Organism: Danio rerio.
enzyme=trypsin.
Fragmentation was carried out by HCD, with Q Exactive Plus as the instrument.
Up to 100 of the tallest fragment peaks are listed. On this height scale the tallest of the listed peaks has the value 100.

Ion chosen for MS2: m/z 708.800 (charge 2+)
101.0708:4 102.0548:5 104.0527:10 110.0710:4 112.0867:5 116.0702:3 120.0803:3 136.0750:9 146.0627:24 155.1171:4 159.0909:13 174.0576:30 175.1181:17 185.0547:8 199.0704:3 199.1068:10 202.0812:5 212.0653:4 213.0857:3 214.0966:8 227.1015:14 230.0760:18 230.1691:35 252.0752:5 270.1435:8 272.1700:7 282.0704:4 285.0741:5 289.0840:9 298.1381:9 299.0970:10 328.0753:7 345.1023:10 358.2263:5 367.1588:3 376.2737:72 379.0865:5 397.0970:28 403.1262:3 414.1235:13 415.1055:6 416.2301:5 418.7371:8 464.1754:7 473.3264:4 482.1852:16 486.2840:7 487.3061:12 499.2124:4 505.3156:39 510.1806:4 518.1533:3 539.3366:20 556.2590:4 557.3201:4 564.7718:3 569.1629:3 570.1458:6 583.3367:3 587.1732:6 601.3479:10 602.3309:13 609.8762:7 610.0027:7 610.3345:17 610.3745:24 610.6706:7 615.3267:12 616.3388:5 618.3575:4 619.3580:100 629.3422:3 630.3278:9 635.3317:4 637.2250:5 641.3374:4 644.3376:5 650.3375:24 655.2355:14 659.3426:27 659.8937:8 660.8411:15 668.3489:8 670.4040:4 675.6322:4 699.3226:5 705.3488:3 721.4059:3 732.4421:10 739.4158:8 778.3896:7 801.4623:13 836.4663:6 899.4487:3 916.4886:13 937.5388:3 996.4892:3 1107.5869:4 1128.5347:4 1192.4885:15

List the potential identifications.
- (+42.01)-MDNDS(+79.97)INEK(+229.16), probability 0.99

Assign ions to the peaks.
102.0548 immonium E | 104.0527 immonium M | 146.0627 a1 | 174.0576 b1 | 230.1691 tag ion | 289.0840 b2 | 345.1023 internal DND | 376.2737 y1 | 403.1262 b3 | 487.3061 y2-H2O | 505.3156 y2 | 518.1533 b4 | 587.1732 b5-H3PO4 | 601.3479 y3-H2O | 602.3309 y3-NH3 | 619.3580 y3 | 732.4421 y4 | 801.4623 y5-H3PO4 | 916.4886 y6-H3PO4

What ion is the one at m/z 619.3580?
m/z 619.3580 is labelled y3, which refers to the last 3 residues (NEK), charge 1+.

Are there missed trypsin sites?
Missed cleavages: none.